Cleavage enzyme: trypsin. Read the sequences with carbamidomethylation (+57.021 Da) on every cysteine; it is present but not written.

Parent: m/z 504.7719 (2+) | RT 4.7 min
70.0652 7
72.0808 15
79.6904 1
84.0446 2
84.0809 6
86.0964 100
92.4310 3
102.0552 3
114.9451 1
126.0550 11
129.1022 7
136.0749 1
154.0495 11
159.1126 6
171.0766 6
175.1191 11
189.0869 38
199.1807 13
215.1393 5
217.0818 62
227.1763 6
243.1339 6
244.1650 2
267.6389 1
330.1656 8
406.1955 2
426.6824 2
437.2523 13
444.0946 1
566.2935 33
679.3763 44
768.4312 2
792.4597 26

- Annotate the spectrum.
  86.0964 (imm(L/I)) | 217.0818 (b2) | 679.3763 (y5) | 189.0869 (a2) | 566.2935 (y4) | 792.4597 (y6) | 72.0808 (imm(V)) | 199.1807 (internal-II-CO) | 437.2523 (y3) | 175.1191 (y1) | 330.1656 (b3) | 227.1763 (internal-II) | 243.1339 (internal-EI) | 215.1393 (internal-EI-CO) | 102.0552 (imm(E)) | 406.1955 (internal-IEY) | 84.0446 (imm(E-H2O)) | 136.0749 (imm(Y))

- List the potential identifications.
  SEIIEYVR
Certainty: 0.99